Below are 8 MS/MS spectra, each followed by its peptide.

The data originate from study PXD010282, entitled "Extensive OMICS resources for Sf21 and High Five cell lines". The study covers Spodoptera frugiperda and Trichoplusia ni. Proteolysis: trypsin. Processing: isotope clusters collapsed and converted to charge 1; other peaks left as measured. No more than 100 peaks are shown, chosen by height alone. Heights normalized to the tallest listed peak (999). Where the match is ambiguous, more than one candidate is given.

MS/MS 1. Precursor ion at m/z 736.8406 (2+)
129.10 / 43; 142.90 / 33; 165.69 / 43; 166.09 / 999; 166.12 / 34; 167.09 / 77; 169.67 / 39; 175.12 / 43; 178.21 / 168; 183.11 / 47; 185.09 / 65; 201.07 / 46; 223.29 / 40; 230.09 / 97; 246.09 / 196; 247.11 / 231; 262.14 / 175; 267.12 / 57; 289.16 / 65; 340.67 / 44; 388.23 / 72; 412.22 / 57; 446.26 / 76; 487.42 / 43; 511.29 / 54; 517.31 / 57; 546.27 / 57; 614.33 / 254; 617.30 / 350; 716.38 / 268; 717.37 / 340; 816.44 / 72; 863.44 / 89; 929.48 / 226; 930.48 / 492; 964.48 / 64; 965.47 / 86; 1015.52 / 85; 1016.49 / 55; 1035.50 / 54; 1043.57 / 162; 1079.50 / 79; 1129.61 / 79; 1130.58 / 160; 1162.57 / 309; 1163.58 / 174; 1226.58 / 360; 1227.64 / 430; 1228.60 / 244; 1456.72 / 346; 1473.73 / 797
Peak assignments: 262.14 [y(2) +DK] | 446.26 [y(4) +AL] | 517.31 [y(5) +A] | 863.44 [y(8) +AM(+15.99)Q] | 964.48 [y(9) +T] | 1079.50 [y(10) +D] | 1226.58 [y(11) +F] | 247.11 [b(2) +VM(+15.99)] | 129.10 [y(1)-18] | 183.11 [b(2)-64]
ID: VM(+15.99)FDTAM(+15.99)QAALDK (prob. 0.90)
Modifications: oxidation on M2 and oxidation on M7

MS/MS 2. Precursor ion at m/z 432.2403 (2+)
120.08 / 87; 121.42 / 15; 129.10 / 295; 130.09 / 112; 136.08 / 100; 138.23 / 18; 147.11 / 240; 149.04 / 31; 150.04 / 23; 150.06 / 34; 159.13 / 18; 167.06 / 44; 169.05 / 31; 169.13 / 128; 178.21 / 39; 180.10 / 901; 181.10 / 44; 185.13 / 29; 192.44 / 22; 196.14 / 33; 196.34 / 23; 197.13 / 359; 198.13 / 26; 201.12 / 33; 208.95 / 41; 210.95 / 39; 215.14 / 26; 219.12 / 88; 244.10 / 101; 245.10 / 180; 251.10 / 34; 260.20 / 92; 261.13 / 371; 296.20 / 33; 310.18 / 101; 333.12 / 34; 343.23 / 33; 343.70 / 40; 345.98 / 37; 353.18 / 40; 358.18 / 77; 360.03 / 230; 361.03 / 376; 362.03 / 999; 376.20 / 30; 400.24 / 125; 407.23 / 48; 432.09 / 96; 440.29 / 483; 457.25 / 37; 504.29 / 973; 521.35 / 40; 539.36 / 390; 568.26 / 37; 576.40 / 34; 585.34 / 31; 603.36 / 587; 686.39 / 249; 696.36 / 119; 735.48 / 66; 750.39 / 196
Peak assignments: 147.11 [y(1) +K] | 260.20 [y(2) +L] | 407.23 [y(3) +M(+15.99)] | 504.29 [y(4) +P] | 603.36 [y(5) +V] | 750.39 [y(6) +M(+15.99)] | 261.13 [b(2) +LM(+15.99)] | 457.25 [b(4) +VP] | 129.10 [y(1)-18] | 130.09 [y(1)-17] | 343.23 [y(3)-64] | 440.29 [y(4)-64] | 539.36 [y(5)-64] | 686.39 [y(6)-64] | 197.13 [b(2)-64] | 296.20 [b(3)-64] | 400.24 [precursor-64^2] | 358.18 [internal-PM(+15.99)L] | 198.13 [b(2)-64 iso1]
ID: LM(+15.99)VPM(+15.99)LK (prob. 0.99)
Modifications: oxidation on M2 and oxidation on M5

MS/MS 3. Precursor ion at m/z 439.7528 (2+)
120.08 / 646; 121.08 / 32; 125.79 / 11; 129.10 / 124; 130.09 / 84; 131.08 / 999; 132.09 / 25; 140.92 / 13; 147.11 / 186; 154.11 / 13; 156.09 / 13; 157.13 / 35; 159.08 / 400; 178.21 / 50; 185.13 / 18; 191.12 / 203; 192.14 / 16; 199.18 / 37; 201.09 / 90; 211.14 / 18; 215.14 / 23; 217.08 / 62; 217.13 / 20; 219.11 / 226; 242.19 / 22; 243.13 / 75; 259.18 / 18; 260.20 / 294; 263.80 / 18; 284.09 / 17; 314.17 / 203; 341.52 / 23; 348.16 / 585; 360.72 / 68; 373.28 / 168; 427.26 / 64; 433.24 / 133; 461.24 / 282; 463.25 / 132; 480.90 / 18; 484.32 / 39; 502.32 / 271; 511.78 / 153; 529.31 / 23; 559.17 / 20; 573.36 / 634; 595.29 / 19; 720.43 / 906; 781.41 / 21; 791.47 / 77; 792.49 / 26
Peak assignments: 147.11 [y(1) +K] | 260.20 [y(2) +I] | 373.28 [y(3) +I] | 502.32 [y(4) +E] | 573.36 [y(5) +A] | 720.43 [y(6) +F] | 360.72 [y(6)^2] | 791.47 [y(7) +A] | 159.08 [b(2) +SA] | 129.10 [y(1)-18] | 130.09 [y(1)-17] | 242.19 [y(2)-18] | 484.32 [y(4)-18] | 131.08 [a(2)] | 191.12 [internal-AF-28] | 201.09 [internal-AE] | 215.14 [internal-EI-28] | 219.11 [internal-AF] | 243.13 [internal-EI] | 314.17 [internal-AEI] | 348.16 [internal-FAE] | 427.26 [internal-AEII] | 461.24 [internal-FAEI] | 120.08 [imm(F)] | 121.08 [imm(F) iso1] | 132.09 [a(2) iso1]
ID: SAFAEIIK (prob. 0.99)
Modifications: none

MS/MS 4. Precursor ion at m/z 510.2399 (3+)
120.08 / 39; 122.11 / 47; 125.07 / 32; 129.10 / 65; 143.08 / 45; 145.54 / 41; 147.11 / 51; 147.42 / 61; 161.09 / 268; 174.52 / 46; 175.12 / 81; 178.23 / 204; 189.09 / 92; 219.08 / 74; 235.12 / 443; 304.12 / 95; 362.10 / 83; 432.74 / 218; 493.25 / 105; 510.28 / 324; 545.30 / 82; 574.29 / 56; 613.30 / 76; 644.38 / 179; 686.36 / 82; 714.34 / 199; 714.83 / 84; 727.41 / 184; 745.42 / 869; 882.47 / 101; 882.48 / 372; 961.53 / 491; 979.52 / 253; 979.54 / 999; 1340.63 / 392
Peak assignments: 175.12 [y(1) +R] | 545.30 [y(4) +EQL] | 644.38 [y(5) +V] | 745.42 [y(6) +T] | 882.48 [y(7) +H] | 979.54 [y(8) +P] | 613.30 [y(10)^2 +MD] | 1340.63 [y(11) +D] | 714.34 [y(12)^2 +S] | 189.09 [b(2) +TS] | 304.12 [b(3) +D] | 727.41 [y(6)-18] | 432.74 [y(7)-18^2] | 961.53 [y(8)-18] | 161.09 [a(2)] | 235.12 [internal-PH] | 362.10 [internal-DMD]
ID: TSDMDPHTVEQLR (prob. 0.99)
Modifications: none

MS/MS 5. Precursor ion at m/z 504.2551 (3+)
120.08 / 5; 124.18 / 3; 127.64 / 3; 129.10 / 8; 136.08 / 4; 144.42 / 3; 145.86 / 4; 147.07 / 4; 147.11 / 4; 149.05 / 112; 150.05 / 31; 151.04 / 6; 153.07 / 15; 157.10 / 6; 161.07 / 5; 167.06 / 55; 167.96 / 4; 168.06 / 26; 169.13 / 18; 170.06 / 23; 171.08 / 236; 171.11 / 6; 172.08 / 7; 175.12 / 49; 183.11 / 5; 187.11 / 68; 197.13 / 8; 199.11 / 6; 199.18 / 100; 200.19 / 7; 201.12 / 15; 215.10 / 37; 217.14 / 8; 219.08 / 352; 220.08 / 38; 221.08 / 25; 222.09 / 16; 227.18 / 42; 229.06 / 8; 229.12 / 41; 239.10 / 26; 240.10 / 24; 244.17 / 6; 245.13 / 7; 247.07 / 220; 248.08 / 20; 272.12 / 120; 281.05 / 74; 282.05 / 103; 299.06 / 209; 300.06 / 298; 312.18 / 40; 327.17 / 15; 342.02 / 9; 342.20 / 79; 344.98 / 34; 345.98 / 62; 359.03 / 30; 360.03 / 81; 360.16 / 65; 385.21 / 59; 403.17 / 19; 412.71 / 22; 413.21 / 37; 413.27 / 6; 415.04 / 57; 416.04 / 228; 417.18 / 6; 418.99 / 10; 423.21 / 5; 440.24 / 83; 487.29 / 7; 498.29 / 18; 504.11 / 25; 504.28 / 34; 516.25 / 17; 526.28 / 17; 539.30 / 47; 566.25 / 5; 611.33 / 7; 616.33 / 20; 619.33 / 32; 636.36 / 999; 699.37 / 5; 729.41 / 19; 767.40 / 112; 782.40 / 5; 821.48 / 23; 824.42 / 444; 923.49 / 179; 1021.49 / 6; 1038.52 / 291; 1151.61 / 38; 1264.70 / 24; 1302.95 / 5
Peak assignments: 175.12 [y(1) +R] | 312.18 [y(2) +H] | 440.24 [y(3) +Q] | 539.30 [y(4) +V] | 636.36 [y(5) +P] | 767.40 [y(6) +M] | 824.42 [y(7) +G] | 412.71 [y(7)^2] | 923.49 [y(8) +V] | 1038.52 [y(9) +D] | 1151.61 [y(10) +I] | 247.07 [b(2) +DM] | 360.16 [b(3) +L] | 423.21 [y(3)-17] | 619.33 [y(5)-17] | 1021.49 [y(9)-17] | 229.06 [b(2)-18] | 219.08 [a(2)] | 129.10 [internal-VG-28] | 157.10 [internal-VG] | 169.13 [internal-PV-28] | 187.11 [internal-DV-28] | 197.13 [internal-PV] | 199.18 [internal-LI-28] | 201.12 [internal-ID-28] | 215.10 [internal-DV] | 217.14 [internal-ML-28] | 227.18 [internal-LI] | 229.12 [internal-ID] | 245.13 [internal-ML] | 272.12 [internal-DVG] | 342.20 [internal-LID] | 385.21 [internal-IDVG] | 403.17 [internal-DVGM] | 200.19 [internal-LI-28 iso1] | 220.08 [a(2) iso1] | 248.08 [b(2) iso1]
ID: DMLIDVGMPVQHR (prob. 0.99)
Modifications: none

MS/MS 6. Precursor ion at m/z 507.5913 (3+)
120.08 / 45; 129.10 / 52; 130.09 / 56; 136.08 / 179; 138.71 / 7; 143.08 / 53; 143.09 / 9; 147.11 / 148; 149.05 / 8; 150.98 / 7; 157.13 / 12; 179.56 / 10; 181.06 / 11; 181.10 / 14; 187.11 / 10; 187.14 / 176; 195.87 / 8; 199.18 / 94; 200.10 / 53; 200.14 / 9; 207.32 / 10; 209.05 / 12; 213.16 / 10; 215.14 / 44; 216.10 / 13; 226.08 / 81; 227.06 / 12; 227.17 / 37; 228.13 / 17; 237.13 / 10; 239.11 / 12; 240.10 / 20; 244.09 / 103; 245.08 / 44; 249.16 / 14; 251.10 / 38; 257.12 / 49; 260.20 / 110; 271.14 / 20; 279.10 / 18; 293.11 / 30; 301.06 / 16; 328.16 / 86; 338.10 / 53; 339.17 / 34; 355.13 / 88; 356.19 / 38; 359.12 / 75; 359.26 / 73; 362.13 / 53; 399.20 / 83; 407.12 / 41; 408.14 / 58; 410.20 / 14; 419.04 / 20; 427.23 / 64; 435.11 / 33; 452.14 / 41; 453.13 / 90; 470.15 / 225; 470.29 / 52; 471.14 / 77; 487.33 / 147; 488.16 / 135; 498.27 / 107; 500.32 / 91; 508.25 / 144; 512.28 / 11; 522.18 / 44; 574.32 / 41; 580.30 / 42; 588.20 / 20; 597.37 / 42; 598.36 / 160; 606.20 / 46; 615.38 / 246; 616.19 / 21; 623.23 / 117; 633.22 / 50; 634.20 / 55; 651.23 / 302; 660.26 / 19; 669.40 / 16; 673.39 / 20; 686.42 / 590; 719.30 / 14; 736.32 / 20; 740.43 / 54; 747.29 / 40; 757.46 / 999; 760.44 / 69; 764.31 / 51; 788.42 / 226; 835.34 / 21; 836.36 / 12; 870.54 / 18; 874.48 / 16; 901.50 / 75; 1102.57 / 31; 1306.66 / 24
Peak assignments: 147.11 [y(1) +K] | 260.20 [y(2) +L] | 359.26 [y(3) +V] | 487.33 [y(4) +Q] | 615.38 [y(5) +Q] | 686.42 [y(6) +A] | 757.46 [y(7) +A] | 870.54 [y(8) +I] | 244.09 [b(2) +EN] | 488.16 [b(4) +ED] | 651.23 [b(5) +Y] | 764.31 [b(6) +I] | 835.34 [b(7) +A] | 129.10 [y(1)-18] | 130.09 [y(1)-17] | 470.29 [y(4)-17] | 598.36 [y(5)-17] | 669.40 [y(6)-17] | 740.43 [y(7)-17] | 226.08 [b(2)-18] | 227.06 [b(2)-17] | 355.13 [b(3)-18] | 470.15 [b(4)-18] | 633.22 [b(5)-18] | 634.20 [b(5)-17] | 747.29 [b(6)-17] | 216.10 [a(2)] | 623.23 [a(5)] | 736.32 [a(6)] | 143.08 [internal-AA] | 200.10 [internal-AQ] | 200.14 [internal-QV-28] | 228.13 [internal-QV] | 245.08 [internal-ED] | 251.10 [internal-DY-28] | 257.12 [internal-QQ] | 271.14 [internal-AAQ] | 279.10 [internal-DY] | 328.16 [internal-AQQ] | 356.19 [internal-QQV] | 359.12 [internal-NED] | 399.20 [internal-AAQQ] | 408.14 [internal-EDY] | 427.23 [internal-AQQV] | 522.18 [internal-NEDY] | 136.08 [imm(Y)]
ID: ENEDYIAAQQVLK (prob. 0.99)
Modifications: none

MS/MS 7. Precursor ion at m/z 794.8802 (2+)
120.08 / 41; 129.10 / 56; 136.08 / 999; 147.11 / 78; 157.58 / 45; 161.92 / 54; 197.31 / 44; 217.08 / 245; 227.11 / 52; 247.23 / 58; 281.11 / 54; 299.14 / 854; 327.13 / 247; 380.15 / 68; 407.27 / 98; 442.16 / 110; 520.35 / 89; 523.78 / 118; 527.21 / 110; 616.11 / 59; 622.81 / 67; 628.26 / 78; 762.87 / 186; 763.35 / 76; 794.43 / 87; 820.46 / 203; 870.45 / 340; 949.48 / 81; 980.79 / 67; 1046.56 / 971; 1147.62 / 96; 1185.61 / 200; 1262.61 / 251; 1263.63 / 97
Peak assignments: 147.11 [y(1) +K] | 407.27 [y(3) +FL] | 520.35 [y(4) +I] | 820.46 [y(7) +GQD] | 949.48 [y(8) +E] | 1046.56 [y(9) +P] | 523.78 [y(9)^2] | 1147.62 [y(10) +T] | 1262.61 [y(11) +D] | 327.13 [b(2) +YY] | 442.16 [b(3) +D] | 129.10 [y(1)-18] | 622.81 [y(11)-18^2] | 299.14 [a(2)] | 217.08 [internal-DT] | 380.15 [internal-YDT] | 527.21 [internal-PEGQD] | 120.08 [imm(F)] | 136.08 [imm(Y)]
ID: YYDTPEGQDIFLK (prob. 0.99)
Modifications: none

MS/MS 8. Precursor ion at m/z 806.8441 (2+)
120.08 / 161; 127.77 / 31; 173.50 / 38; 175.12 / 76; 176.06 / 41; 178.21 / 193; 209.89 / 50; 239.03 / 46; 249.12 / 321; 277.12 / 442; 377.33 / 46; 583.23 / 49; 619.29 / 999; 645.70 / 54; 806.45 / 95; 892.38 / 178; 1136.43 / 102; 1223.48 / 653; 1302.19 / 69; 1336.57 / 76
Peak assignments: 175.12 [y(1) +R] | 619.29 [y(5)] | 892.38 [y(8) +TGD] | 1136.43 [y(10) +DE] | 1223.48 [y(11) +S] | 1336.57 [y(12) +I] | 277.12 [b(2) +FE] | 249.12 [a(2)] | 120.08 [imm(F)]
ID: FEISDETGDPMTDR (prob. 0.90)
Modifications: none